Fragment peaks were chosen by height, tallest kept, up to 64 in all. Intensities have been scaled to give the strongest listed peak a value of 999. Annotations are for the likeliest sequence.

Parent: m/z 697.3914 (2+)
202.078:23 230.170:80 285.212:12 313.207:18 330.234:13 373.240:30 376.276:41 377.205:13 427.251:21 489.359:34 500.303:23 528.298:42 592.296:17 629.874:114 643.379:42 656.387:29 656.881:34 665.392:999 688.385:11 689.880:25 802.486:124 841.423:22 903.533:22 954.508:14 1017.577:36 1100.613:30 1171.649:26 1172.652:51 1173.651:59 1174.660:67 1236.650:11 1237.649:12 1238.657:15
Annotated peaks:
* 230.17 = tag ion
* 376.28 = y1
* 377.21 = b1
* 427.25 = b2-64
* 489.36 = y2
* 528.30 = b3-64
* 592.30 = b3
* 665.39 = p-64(2+)
* 688.39 = p-18(2+)
* 802.49 = y5
* 841.42 = b6-64
* 903.53 = y6
* 954.51 = b7-64
* 1017.58 = y7
Interpretation: (+229.16)-M(+15.99)NTPSELK(+229.16)
Probability: 90%
Mods: a TMT 6/10/11-plex tag on the N-terminus, oxidation on M1 and a TMT 6/10/11-plex tag on K8
Calculated monoisotopic mass: 1392.7688 Da
Error: -0.4 ppm
Explained intensity: 70%
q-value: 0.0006
Observed mass: 1392.768 Da
Order not fixed by the main ion series: P4-E6

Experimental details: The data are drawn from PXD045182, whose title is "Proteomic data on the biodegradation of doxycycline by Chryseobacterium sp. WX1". Material from Chryseobacterium sp. P567 was analysed. Sample conditions: strain: WX1; material: cells; time: 24 h; medium: doxycycline degradation medium. Protein cleavage by trypsin. Mass spectrometer Orbitrap Exploris 480, fragmentation HCD.